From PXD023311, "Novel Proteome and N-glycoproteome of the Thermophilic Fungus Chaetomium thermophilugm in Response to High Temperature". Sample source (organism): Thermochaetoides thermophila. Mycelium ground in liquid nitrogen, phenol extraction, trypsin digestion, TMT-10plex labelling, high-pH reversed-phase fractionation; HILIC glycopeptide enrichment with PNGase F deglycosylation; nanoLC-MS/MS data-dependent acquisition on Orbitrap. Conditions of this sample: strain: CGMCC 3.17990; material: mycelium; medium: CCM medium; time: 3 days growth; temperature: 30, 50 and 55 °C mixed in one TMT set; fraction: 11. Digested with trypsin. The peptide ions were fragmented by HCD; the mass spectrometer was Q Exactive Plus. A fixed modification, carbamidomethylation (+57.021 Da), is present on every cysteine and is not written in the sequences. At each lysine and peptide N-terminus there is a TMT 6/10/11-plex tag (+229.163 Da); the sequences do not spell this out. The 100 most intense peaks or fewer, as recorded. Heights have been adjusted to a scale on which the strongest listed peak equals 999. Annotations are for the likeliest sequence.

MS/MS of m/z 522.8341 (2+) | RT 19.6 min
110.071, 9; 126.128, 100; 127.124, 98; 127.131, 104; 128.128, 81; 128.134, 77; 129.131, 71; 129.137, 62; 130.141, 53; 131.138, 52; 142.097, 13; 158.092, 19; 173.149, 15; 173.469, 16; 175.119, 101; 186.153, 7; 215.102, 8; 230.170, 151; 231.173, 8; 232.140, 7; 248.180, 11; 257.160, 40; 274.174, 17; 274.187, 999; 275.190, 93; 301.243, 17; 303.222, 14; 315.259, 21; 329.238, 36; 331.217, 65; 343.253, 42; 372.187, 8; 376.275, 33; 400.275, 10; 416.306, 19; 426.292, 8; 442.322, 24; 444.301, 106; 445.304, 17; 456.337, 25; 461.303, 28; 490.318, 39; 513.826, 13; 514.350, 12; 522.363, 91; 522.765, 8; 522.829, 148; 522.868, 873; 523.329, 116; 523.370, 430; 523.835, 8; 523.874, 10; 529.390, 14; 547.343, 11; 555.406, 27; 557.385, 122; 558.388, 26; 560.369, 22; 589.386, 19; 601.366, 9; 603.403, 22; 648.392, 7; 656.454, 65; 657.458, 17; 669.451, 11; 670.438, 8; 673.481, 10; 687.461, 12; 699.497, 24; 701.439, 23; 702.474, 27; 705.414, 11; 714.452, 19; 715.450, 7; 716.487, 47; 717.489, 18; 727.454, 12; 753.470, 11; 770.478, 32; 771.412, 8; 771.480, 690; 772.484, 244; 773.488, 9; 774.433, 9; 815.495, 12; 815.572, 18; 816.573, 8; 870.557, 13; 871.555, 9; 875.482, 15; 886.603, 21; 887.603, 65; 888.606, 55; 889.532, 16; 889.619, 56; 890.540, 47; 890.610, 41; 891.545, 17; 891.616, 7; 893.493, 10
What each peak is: 126.128 (reporter) | 127.124 (reporter) | 127.131 (reporter) | 128.128 (reporter) | 128.134 (reporter) | 129.131 (reporter) | 129.137 (reporter) | 130.141 (reporter) | 131.138 (reporter) | 158.092 (y1-NH3+) | 175.119 (y1+) | 215.102 (int VD) | 230.170 (cleaved tag) | 231.173 (cleaved tag iso1) | 257.160 (y2-NH3+) | 274.187 (y2+) | 275.190 (y2+ iso1) | 303.222 (a1+) | 331.217 (b1+) | 372.187 (y3-NH3+) | 416.306 (a2+) | 426.292 (b2-H2O+) | 444.301 (b2+) | 445.304 (b2+ iso1) | 513.826 (precursor-H2O++) | 529.390 (a3+) | 557.385 (b3+) | 558.388 (b3+ iso1) | 601.366 (y5+) | 656.454 (b4+) | 657.458 (b4+ iso1) | 714.452 (y6+) | 715.450 (y6+ iso1) | 753.470 (b5-H2O+) | 771.480 (b5+) | 772.484 (b5+ iso1) | 773.488 (b5+ iso2)
Sequences that fit:
* TIIVDVR (99%)
PTMs: only the fixed ones; Elemental formula: C44[13C]4H86N11[15N]O13; Precursor mass error: -0.5 ppm; Share of listed intensity explained: 56%; From protein: Thiosulfate sulfurtransferase-like protein (CTHT_0029770, G0S8G2); Location: 128-134; Neutral mass: 1043.654 Da